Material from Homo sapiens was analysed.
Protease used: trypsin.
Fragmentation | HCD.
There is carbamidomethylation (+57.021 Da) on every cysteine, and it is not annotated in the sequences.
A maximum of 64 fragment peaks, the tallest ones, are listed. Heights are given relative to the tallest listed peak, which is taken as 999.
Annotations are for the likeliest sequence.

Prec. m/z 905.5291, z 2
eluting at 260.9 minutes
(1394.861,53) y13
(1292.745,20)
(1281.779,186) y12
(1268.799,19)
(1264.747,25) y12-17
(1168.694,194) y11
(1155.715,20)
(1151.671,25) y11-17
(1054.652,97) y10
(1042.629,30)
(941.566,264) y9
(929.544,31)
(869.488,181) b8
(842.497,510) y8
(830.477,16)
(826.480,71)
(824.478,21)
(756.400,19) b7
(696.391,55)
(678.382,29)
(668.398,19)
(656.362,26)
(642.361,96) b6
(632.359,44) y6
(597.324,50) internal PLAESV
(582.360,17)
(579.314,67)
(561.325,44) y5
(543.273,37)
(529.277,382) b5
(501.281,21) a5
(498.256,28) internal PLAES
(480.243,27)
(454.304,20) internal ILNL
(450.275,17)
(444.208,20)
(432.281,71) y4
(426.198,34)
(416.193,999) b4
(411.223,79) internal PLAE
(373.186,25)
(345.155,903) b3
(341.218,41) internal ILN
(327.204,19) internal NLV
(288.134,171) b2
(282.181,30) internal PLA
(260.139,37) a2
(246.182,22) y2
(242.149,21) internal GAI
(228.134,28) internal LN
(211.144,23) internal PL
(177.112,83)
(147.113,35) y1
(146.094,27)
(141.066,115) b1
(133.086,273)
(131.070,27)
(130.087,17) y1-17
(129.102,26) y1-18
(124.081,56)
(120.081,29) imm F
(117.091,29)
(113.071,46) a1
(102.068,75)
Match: [+43.0058]-PFGAILNLVPLAESVVK, firm
Formula: C85H140N20O23 | Monoisotopic mass: 1809.0400 Da | Precursor error: +2.0 ppm | Matched intensity: 81% | Source protein: Thymidine kinase, cytosolic (TK1, P04183) | Location: 132-148 | Organism: Homo sapiens | Observed mass: 1809.044 Da